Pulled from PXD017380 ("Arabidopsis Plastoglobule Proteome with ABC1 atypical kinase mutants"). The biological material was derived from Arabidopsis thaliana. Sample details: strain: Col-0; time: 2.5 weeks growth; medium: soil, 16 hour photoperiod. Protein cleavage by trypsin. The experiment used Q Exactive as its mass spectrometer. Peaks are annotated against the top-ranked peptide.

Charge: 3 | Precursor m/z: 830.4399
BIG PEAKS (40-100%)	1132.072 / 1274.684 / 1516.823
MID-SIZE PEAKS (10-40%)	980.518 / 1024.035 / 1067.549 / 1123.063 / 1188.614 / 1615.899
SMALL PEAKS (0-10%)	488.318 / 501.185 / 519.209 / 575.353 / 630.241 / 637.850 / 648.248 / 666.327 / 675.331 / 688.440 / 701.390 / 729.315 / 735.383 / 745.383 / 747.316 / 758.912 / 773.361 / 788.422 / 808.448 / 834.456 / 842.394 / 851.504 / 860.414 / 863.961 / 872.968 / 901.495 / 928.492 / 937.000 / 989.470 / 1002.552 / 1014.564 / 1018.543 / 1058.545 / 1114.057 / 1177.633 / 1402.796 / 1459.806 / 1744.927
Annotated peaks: y6 (745.383), y19(2+) (1132.072), y20(2+) +L (1188.614), b7 (788.422), b14 (1615.899), b14(2+) (808.448), b15 +E (1744.927), b15(2+) (872.968), y19-18(2+) (1123.063), b15-18(2+) (863.961)
Call: LLNNSFVSIKVDREERP[Oxidation]DVDK - 35%
Precursor neutral mass: 2488.298 Da